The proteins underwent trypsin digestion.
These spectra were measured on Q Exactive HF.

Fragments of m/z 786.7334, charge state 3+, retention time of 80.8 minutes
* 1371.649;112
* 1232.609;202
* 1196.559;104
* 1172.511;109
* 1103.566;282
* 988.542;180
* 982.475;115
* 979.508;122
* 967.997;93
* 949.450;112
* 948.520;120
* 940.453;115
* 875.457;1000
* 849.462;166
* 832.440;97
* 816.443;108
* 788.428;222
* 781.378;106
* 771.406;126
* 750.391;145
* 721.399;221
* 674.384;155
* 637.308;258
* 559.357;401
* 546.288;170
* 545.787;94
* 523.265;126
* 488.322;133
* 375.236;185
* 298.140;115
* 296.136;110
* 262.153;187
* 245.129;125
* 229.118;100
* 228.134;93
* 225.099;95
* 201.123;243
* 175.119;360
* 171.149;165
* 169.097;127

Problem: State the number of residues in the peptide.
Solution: It has 20 residues.

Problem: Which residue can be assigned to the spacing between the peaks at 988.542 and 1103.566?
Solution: A difference of 115.024 is observed; it matches aspartate (D), residue mass 115.027.

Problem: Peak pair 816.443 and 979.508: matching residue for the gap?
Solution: Here the gap is 163.065, a match for tyrosine (Y) with its residue mass of 163.063.

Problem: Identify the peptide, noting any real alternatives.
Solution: VVKPFMNYFEDISNDALSIR
Probability: 0.99

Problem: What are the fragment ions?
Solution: 175.119 y1, 375.236 y3, 488.322 y4, 559.357 y5, 674.384 y6, 788.428 y7, 875.457 y8, 988.542 y9, 1103.566 y10, 1232.609 y11, 816.443 b7, 979.508 b8, 771.406 y7-NH3, 171.149 a2, 201.123 int. IS, 229.118 int. DI, 245.129 int. PF

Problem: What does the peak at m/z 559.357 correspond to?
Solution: m/z 559.357, ion y5, the last 5 residues (ALSIR), charge 1+.